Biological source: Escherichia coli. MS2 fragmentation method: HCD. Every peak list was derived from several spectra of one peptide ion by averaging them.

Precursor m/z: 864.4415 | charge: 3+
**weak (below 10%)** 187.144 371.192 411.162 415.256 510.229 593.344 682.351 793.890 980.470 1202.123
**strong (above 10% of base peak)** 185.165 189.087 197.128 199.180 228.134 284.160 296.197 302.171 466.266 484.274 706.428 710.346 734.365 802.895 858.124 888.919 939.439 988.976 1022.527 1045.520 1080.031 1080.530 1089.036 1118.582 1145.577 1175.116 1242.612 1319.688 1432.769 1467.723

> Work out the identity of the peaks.
593.34	y5
706.43	y6
1022.53	y9
1242.61	y11
1467.72	y13
734.37	y13^2
802.90	y14^2
888.92	y16^2
939.44	y17^2
988.98	y18^2
1045.52	y19^2
1089.04	y20^2
1145.58	y21^2
1202.12	y22^2
189.09	b2
302.17	b3
415.26	b4
793.89	y14-H2O^2
980.47	y18-NH3^2
1080.03	y20-H2O^2
1080.53	y20-NH3^2
284.16	b3-H2O
484.27	b5-H2O
411.16	int. TGDH

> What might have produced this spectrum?
STLLSLVTGDHPQGYSNDLTLFGR
Certainty: 99%